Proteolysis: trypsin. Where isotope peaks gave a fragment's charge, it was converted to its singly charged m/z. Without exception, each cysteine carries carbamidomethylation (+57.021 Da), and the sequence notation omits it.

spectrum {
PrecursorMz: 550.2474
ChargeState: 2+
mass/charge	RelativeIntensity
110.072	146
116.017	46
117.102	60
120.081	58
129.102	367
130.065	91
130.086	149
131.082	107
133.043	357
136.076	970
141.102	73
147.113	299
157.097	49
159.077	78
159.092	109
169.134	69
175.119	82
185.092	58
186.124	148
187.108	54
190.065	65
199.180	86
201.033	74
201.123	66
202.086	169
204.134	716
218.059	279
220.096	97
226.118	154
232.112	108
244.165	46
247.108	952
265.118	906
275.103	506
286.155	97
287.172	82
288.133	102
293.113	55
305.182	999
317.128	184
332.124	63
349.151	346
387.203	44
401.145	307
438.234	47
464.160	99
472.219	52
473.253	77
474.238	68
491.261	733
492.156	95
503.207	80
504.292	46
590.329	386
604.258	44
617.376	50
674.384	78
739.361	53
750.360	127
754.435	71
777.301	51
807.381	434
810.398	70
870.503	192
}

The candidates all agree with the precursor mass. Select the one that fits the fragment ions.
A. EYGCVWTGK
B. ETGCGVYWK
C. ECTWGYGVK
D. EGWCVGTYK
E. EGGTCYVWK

Option: A; peptide: EYGCVWTGK. Compare the matched b and y ions: 8 for A, 1 for B, 1 for C, 1 for D and 1 for E.

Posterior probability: 0.99
Ion assignments: y(1)-H2O = 129.102; y(1)-NH3 = 130.086; int(TG-CO) = 131.082; immonium C(cam) = 133.043; immonium Y = 136.076; y(1) = 147.113; int(TG) = 159.077; immonium W = 159.092; y(2)-H2O = 186.124; y(2)-NH3 = 187.108; int(GC-CO) = 190.065; y(2) = 204.134; int(GC) = 218.059; a(2) = 265.118; b(2)-H2O = 275.103; int(VW) = 286.155; y(3)-H2O = 287.172; int(WT) = 288.133; b(2) = 293.113; y(3) = 305.182; int(GCV) = 317.128; b(3)-H2O = 332.124; int(VWT) = 387.203; y(4)-H2O = 473.253; y(4)-NH3 = 474.238; y(4) = 491.261; b(4)-H2O = 492.156; int(GCVW) = 503.207; y(5) = 590.329; y(6) = 750.360; b(6)-H2O = 777.301; y(7) = 807.381